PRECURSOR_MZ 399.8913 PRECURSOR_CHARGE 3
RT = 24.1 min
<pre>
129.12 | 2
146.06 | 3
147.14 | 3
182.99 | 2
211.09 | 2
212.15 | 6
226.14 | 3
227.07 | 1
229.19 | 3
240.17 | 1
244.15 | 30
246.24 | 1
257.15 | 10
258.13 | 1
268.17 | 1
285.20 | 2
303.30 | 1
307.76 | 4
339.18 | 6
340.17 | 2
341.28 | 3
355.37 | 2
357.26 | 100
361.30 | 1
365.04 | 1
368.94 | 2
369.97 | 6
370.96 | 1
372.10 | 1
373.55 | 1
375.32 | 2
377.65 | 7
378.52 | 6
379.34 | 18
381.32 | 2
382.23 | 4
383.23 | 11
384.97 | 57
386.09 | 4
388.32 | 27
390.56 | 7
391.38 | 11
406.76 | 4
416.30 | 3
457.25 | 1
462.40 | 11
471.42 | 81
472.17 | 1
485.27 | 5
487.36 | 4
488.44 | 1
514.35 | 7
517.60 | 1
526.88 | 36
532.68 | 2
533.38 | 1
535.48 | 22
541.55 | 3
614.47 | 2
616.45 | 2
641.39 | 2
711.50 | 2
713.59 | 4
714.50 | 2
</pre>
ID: (+57.02)-AQEVPEAIRK
Confidence: 80%
Peak assignments: 357.26 [y6^2+]; 471.42 [y8^2+]; 244.15 [y4^2+]; 535.48 [y9^2+]; 462.40 [y8-H2O^2+]; 257.15 [b2]; 485.27 [b4]; 487.36 [y4]; 406.76 [y7^2+]; 713.59 [y6]; 416.30 [y3]; 229.19 [a2]; 285.20 [y2-H2O]; 711.50 [b6]; 714.50 [y6 iso1]; 488.44 [y4 iso1]

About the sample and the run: Derived from Bacillus subtilis subsp. subtilis str. 168. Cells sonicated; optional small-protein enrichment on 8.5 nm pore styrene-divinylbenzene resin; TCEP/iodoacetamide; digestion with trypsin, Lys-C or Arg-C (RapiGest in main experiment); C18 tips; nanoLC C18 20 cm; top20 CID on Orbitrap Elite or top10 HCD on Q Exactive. Recorded for this sample: strain: 168 trp+; material: cells; extract: Lys-C digest; method: LTQ Orbitrap Elite, CID. The proteins were cleaved with trypsin. Fragmented using CID. Fragment masses are of low resolution, good to about 0.5 m/z.